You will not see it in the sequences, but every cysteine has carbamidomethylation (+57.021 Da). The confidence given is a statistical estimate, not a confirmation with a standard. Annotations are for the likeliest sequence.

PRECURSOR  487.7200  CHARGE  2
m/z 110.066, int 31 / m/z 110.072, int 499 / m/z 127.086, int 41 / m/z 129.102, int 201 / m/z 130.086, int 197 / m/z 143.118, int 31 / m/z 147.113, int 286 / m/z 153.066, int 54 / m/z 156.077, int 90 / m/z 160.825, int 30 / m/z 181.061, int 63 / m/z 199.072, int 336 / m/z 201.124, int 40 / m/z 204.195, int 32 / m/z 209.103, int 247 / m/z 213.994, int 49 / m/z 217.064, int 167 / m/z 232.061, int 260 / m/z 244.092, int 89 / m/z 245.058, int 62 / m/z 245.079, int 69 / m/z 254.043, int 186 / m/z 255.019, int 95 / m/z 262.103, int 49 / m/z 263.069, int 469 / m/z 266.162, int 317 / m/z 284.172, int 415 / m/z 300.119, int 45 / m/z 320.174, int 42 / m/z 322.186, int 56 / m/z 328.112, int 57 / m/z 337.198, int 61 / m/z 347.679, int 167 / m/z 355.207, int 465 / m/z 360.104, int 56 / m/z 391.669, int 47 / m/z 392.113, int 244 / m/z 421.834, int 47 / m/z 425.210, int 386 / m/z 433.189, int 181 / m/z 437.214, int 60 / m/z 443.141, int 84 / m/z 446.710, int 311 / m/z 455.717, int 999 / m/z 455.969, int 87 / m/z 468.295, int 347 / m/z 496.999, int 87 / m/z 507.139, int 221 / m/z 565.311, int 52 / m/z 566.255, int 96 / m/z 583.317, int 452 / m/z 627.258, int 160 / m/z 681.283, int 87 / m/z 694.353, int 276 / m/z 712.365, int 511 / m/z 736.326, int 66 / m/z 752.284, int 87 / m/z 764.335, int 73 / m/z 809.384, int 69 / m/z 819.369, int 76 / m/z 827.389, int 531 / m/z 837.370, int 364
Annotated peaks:
147.113  y1
284.172  y2
355.207  y3
468.295  y4
583.317  y5
712.365  y6
827.389  y7
263.069  b2
392.113  b3
507.139  b4
129.102  y1-H2O
130.086  y1-NH3
266.162  y2-H2O
337.198  y3-H2O
565.311  y5-H2O
694.353  y6-H2O
347.679  y6-H2O 2+
809.384  y7-H2O
199.072  b2-CH4SO
245.058  b2-H2O
328.112  b3-CH4SO
443.141  b4-CH4SO
627.258  b6-CH4SO
455.717  precursor-CH4SO 2+
209.103  int AH
322.186  int IAH
360.104  int DED
437.214  int DIAH
110.072  imm. H
Leading candidate: M[Oxidation]DEDIAHK
Conf.: fairly high
Not ruled out: nothing close
Formula: C39H63N11O16S
Calculated mass: 973.4175 Da
Precursor mass error: +8.2 ppm
Matched intensity: 70%
Protein match: Glutamate receptor ionotropic, delta-1 (GRID1, Q9ULK0)
Species: Homo sapiens
Precursor neutral mass: 973.425 Da

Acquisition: The biological source of the sample is Homo sapiens. Fragmentation type: HCD.